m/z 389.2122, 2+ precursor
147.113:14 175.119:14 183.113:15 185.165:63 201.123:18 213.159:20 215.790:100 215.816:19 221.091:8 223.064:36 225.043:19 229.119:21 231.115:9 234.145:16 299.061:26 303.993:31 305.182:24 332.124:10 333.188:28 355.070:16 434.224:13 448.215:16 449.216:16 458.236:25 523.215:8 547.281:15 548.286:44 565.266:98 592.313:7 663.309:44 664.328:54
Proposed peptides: {"IVMEASK": "99%"}
Precursor error: -0.5 ppm
Explained intensity: 36%
Bonds covered: 6 of 6
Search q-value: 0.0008
Peaks accounted for:
147.113,y1
185.165,a2
213.159,b2
234.145,y2
305.182,y3
434.224,y4
565.266,y5
664.328,y6

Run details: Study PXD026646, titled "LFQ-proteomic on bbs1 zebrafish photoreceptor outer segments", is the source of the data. Taxonomy: Danio rerio. Experimental condition: material: photoreceptor outer segments (retina); genotype: bbs1 knockout; time: adult, 5 months; extract: sucrose gradient enriched outer segments. Protein digestion was performed with trypsin. The peptide ions were fragmented by HCD; the mass spectrometer was Q Exactive HF.